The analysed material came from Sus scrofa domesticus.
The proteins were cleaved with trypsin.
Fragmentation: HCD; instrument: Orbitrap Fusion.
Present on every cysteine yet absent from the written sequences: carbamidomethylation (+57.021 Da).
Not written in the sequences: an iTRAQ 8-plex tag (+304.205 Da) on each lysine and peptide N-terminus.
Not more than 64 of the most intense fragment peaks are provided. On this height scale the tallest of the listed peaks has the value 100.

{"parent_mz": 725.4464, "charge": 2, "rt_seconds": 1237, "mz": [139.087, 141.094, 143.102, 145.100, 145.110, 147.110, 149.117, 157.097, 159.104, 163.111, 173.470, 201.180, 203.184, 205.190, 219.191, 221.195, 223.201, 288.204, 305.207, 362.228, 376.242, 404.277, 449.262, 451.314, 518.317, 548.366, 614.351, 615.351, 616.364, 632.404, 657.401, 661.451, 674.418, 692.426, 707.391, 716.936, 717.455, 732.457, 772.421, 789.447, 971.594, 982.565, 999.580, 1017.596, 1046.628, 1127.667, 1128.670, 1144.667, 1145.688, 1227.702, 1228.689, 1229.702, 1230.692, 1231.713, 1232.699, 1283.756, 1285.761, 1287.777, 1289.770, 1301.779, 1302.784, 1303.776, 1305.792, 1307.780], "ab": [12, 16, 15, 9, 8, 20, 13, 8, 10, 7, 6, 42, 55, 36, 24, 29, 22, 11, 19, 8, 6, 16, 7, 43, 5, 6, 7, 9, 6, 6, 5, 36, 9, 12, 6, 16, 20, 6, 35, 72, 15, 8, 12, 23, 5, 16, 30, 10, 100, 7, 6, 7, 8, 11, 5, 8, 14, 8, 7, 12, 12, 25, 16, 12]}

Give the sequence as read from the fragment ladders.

The precursor has m/z 725.4464 and charge 2+, which gives a neutral mass of 1448.878 Da.

Take water plus a proton (19.018) as the start and read the y series from the C-terminus:
y1 451.314: +432.296 = K(+304.21)
y3 661.451: +210.137 = a mass that would fit L/I + P
y 1046.628: +385.177 = residues left unassigned
Subtracting the last y ion from MH+: 403.26 = V with the terminal +304.21

b ladder, starting at 1.007 for a proton, read from the N-terminus:
b1 404.277: +403.270 = V with the terminal +304.21
b2 518.317: +114.040 = N
b3 674.418: +156.101 = R
b4 789.447: +115.029 = D
b6 999.580: +210.133 = a mass that would fit L/I + P
Interval from the last b ion to the full peptide (MH+ less H2O): 432.29 = K(+304.21)

Combined: VNRD[210.133]K. These steps give only the mass of each gap.

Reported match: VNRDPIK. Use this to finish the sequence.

The gap of 210.133 is PI, calculated 210.137.
Whole peptide: calculated 1448.892 Da, measured 1448.878.

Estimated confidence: 90%
Fragment matches:
| m/z | ion |
|---|---|
| 305.21 | cleaved tag |
| 404.28 | b1 |
| 451.31 | y1 |
| 518.32 | b2 |
| 657.40 | b3-17 |
| 661.45 | y3 |
| 674.42 | b3 |
| 716.94 | p-17^2 |
| 772.42 | b4-17 |
| 789.45 | b4 |
| 982.57 | b6-17 |
| 999.58 | b6 |
| 1046.63 | y6 |